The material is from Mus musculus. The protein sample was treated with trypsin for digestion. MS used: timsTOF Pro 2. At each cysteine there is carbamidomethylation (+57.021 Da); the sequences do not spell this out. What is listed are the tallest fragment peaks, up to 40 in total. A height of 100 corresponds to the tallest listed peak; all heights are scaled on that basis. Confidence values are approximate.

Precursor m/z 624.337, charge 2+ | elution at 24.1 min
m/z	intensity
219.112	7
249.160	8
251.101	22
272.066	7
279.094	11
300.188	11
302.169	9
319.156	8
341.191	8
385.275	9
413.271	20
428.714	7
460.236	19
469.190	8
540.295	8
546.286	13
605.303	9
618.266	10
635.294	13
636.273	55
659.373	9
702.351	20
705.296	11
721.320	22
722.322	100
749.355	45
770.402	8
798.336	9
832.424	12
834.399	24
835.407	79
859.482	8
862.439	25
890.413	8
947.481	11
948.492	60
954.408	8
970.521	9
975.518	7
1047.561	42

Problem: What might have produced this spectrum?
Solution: SIVLLSQCTAR, probability 0.99

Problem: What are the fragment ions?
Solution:
635.294 → y5
722.322 → y6
835.407 → y7
948.492 → y8
1047.561 → y9
300.188 → b3
413.271 → b4
618.266 → y5-NH3
705.296 → y6-NH3

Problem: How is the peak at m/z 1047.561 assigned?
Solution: m/z 1047.561 is assigned as y9, that is, the last 9 residues (VLLSQCTAR), charge 1+.